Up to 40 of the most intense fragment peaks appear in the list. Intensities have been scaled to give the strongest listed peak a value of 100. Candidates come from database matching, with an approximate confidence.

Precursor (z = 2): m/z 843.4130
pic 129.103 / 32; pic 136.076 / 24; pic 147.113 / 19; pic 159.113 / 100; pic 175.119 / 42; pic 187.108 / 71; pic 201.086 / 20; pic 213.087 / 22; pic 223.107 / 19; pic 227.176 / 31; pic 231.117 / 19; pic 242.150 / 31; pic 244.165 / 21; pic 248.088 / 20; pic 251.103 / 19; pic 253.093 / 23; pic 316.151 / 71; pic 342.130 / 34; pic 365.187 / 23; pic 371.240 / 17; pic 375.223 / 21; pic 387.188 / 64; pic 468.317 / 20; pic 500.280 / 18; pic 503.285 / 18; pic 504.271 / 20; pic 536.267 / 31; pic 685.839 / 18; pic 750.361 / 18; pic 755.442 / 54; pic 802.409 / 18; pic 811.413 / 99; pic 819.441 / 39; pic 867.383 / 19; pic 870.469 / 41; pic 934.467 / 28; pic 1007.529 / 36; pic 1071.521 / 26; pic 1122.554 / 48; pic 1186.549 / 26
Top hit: SVEALDHDGVVEM[Oxidation]IR [almost certain]
Calculated monoisotopic mass: 1684.8090 Da | Intensity explained: 72% | Backbone bonds with an ion: 9 of 14 | Protein match: Na(+)/H(+) exchange regulatory cofactor NHE-RF3 (Pdzk1, Q9JIL4) | Position in protein: 295-309 | Protein's organism: Mus musculus | Observed mass: 1684.811 Da | Order not shown by the fragments: S1-V2, G9-V11, E12-I14
Annotated peaks:
m/z 159.113: a2
m/z 811.413: precursor-64^2+
m/z 187.108: b2
m/z 316.151: b3
m/z 387.188: b4
m/z 755.442: y7-64
m/z 1122.554: b11
m/z 175.119: y1
m/z 870.469: y8-64
m/z 819.441: y7
m/z 1007.529: y9-64
m/z 536.267: y9^2+
m/z 934.467: y8
m/z 1186.549: y10
m/z 1071.521: y9
m/z 253.093: DH internal
m/z 201.086: EA internal
m/z 504.271: y9-64^2+
m/z 867.383: b8
m/z 750.361: y13^2+
m/z 500.280: y4-64
m/z 802.409: y7-17
m/z 685.839: y12^2+
m/z 371.240: y3-64

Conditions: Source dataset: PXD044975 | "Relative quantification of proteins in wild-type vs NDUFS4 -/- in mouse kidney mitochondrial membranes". This sample is of Mus musculus origin. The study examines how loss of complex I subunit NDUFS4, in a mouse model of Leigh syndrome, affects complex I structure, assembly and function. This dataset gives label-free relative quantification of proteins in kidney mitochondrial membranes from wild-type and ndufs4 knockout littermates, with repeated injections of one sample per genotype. Conditions of this sample: material: kidney mitochondrial membranes; genotype: wild type; health: healthy; time: age 4-5 weeks. Enzyme used for proteolysis: trypsin. Spectra were acquired by HCD fragmentation; the instrument was Q Exactive HF.